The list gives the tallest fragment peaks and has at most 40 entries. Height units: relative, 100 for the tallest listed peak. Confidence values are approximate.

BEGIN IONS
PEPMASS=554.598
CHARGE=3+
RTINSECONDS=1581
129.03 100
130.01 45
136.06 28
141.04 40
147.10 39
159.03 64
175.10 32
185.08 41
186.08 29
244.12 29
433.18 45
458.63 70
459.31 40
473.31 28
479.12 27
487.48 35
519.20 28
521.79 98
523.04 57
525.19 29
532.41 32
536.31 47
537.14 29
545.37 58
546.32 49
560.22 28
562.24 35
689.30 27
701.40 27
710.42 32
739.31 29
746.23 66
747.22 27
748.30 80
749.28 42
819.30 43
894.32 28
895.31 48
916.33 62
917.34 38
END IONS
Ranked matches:
#1 [Carbamidomethyl]-KESASGEPAWEGAGTK, possible
#2 KE[Carbamidomethyl]SASGEPAWEGAGTK, unlikely
#3 K[Carbamidomethyl]ESASGEPAWEGAGTK, unlikely
Precursor neutral mass: 1660.772 Da
Labelled peaks (best match): y1 (147.10) | y5 (433.18) | y6 (562.24) | y7 (748.30) | y8 (819.30) | y9 (916.33) | y9++ (458.63) | y10++ (523.04) | y15++ (739.31) | b4 (473.31) | b5 (560.22) | b7 (746.23) | y1-H2O (129.03) | W immonium (159.03) | b7 iso1 (747.22) | y7 iso1 (749.28) | y9 iso1 (917.34)

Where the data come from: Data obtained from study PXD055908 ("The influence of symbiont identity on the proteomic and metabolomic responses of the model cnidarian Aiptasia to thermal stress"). This sample is of Exaiptasia diaphana origin. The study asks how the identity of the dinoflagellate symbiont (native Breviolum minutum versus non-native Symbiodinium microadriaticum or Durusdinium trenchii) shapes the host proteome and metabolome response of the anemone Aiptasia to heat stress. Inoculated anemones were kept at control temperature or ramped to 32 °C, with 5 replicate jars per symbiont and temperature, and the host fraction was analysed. The sample: material: host tissue fraction (symbionts removed). Digestion enzyme: trypsin. Instrument: Orbitrap Fusion Lumos (fragmentation by HCD). MS2 resolution: low (0.5 m/z tolerance).